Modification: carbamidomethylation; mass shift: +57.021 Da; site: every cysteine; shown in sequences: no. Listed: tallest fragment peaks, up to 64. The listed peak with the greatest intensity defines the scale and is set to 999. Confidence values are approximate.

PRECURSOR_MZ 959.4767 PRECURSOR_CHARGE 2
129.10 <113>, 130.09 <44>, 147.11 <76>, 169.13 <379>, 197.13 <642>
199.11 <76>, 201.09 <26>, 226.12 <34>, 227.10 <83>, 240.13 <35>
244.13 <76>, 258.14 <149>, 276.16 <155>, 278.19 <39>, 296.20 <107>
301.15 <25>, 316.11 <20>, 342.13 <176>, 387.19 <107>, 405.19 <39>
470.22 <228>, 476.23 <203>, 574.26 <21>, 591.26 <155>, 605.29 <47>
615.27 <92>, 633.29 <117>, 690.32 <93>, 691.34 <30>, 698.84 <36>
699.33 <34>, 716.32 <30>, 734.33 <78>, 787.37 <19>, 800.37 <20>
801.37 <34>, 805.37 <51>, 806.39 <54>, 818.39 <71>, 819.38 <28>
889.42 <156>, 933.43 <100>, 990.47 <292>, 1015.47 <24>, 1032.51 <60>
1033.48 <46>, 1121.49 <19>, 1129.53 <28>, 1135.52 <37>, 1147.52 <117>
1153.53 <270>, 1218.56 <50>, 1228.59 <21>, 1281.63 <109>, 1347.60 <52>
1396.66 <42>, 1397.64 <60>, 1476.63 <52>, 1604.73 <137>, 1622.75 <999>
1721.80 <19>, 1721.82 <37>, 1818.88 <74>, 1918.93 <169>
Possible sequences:
- VPVPEDKYTAQVDAEEK, probability 99%
Modifications: none; Molecular formula: C84H132N20O31; Error: +1.1 ppm; Share of listed intensity explained: 81%; Neutral mass: 1916.939 Da
Identified fragments:
129.10 <113> y1-H2O+, 130.09 <44> y1-NH3+, 147.11 <76> y1+, 169.13 <379> a2+, 197.13 <642> b2+
199.11 <76> int(PE-CO), 201.09 <26> int(AE), 226.12 <34> n/a, 227.10 <83> int(PE), 240.13 <35> n/a
244.13 <76> int(DK), 258.14 <149> y2-H2O+, 276.16 <155> y2+, 278.19 <39> b3-H2O+, 296.20 <107> b3+
301.15 <25> int(TAQ), 316.11 <20> int(DAE), 342.13 <176> int(PED), 387.19 <107> y3-H2O+, 405.19 <39> y3+
470.22 <228> int(PEDK), 476.23 <203> y4+, 574.26 <21> n/a, 591.26 <155> y5+, 605.29 <47> n/a
615.27 <92> n/a, 633.29 <117> int(PEDKY), 690.32 <93> y6+, 691.34 <30> n/a, 698.84 <36> y12++
699.33 <34> n/a, 716.32 <30> n/a, 734.33 <78> int(PEDKYT), 787.37 <19> n/a, 800.37 <20> y7-H2O+
801.37 <34> y7-NH3+, 805.37 <51> n/a, 806.39 <54> n/a, 818.39 <71> y7+, 819.38 <28> n/a
889.42 <156> y8+, 933.43 <100> n/a, 990.47 <292> y9+, 1015.47 <24> n/a, 1032.51 <60> n/a
1033.48 <46> n/a, 1121.49 <19> n/a, 1129.53 <28> n/a, 1135.52 <37> y10-H2O+, 1147.52 <117> n/a
1153.53 <270> y10+, 1218.56 <50> n/a, 1228.59 <21> n/a, 1281.63 <109> y11+, 1347.60 <52> n/a
1396.66 <42> y12+, 1397.64 <60> n/a, 1476.63 <52> n/a, 1604.73 <137> y14-H2O+, 1622.75 <999> y14+
1721.80 <19> n/a, 1721.82 <37> y15+, 1818.88 <74> y16+, 1918.93 <169> n/a

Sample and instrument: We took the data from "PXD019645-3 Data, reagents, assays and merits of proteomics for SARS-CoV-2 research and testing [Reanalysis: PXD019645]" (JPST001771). The sample: material: cells. The protein sample was treated with trypsin for digestion. Acquired on Orbitrap Fusion Lumos.